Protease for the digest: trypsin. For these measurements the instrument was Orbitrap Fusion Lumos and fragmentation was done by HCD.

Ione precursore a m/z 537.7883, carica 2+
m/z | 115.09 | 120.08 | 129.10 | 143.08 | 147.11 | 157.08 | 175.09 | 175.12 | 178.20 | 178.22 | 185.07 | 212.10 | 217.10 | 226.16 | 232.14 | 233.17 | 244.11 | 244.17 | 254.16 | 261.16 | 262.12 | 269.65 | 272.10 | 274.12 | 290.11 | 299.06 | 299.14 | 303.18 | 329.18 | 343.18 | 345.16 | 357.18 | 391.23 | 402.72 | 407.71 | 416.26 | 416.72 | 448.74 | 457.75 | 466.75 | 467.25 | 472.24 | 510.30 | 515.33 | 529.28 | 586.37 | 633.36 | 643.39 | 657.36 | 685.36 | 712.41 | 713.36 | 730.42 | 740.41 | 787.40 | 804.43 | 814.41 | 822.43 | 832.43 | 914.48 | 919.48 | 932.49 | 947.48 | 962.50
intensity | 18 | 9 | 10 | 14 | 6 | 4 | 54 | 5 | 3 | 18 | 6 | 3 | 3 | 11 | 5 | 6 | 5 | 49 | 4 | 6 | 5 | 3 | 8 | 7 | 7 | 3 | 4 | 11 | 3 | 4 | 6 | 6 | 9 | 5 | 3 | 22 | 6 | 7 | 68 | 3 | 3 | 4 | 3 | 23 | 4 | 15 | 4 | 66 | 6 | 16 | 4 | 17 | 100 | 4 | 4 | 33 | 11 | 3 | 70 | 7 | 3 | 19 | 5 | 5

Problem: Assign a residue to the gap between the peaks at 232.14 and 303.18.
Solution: The separation is 71.04, consistent with alanine (A) at residue mass 71.04.

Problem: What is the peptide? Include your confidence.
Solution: AAW[+15.9949]SGAVLAGR
Chance of being right: 0.90

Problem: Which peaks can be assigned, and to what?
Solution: 175.12 (y1); 232.14 (y2); 303.18 (y3); 416.26 (y4); 515.33 (y5); 586.37 (y6); 643.39 (y7); 730.42 (y8); 932.49 (y9); 466.75 (y9^2); 143.08 (b2); 345.16 (b3); 712.41 (y8-H2O); 914.48 (y9-H2O); 457.75 (y9-H2O^2); 115.09 (a2); 262.12 (internal-W[+15.9949]S-CO); 272.10 (internal-W[+15.9949]S-H2O); 274.12 (internal-AW[+15.9949]); 290.11 (internal-W[+15.9949]S); 467.25 (y9^2 isotope)

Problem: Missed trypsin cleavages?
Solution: Missed sites: 0.